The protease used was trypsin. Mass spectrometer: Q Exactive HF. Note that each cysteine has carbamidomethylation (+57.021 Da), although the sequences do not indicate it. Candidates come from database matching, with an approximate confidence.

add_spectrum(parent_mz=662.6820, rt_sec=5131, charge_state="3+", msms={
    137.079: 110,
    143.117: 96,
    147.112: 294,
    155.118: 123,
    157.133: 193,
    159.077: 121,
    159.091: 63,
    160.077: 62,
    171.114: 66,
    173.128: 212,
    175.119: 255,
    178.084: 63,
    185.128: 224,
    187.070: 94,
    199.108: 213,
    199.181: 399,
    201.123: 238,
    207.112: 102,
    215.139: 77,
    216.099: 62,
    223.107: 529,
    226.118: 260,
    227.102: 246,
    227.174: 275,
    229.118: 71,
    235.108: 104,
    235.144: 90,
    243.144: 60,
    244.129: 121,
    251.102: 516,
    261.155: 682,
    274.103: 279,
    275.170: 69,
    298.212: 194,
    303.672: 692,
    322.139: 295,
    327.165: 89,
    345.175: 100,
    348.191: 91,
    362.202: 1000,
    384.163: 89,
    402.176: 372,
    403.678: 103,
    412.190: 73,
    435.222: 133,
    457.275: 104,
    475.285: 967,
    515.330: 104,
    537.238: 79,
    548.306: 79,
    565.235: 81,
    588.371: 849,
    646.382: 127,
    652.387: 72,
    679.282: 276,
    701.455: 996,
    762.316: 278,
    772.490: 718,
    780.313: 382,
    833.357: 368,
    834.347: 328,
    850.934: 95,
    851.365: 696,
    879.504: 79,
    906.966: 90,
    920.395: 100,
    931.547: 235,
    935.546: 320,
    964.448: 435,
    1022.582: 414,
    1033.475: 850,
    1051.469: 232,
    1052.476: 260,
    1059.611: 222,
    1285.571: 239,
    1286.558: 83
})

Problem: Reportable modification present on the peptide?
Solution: No, none.

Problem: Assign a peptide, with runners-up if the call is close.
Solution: YTHYNTALSYALLLTNK, almost certain, 99%

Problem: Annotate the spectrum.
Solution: y1 = 147.112; y2 = 261.155; y3 = 362.202; y4 = 475.285; y5 = 588.371; y6 = 701.455; y7 = 772.490; y8 = 935.546; y9 = 1022.582; b3 = 402.176; b4 = 565.235; b5 = 679.282; b7 = 851.365; b8 = 964.448; b9 = 1051.469; b11 = 1285.571; y2-H2O = 243.144; y2-NH3 = 244.129; y3-NH3 = 345.175; y4-H2O = 457.275; b3-H2O = 384.163; b6-H2O = 762.316; b7-H2O = 833.357; b7-NH3 = 834.347; b9-H2O = 1033.475; internal AL-CO = 157.133; internal LS-CO = 173.128; internal AL = 185.128; internal LL-CO = 199.181; internal LS = 201.123; internal YA-CO = 207.112; internal LT = 215.139; internal NT = 216.099; internal SY-CO = 223.107; internal LL = 227.174; internal YA = 235.108; internal SY = 251.102; internal ALL = 298.212; internal SYA = 322.139; internal YAL = 348.191; internal ALSY = 435.222; b9 13C = 1052.476

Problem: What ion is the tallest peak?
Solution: m/z 362.202 is assigned as y3, that is, the last 3 residues (TNK), charge 1+.

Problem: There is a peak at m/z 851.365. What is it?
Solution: m/z 851.365: b7, the first 7 residues (YTHYNTA), charge 1+.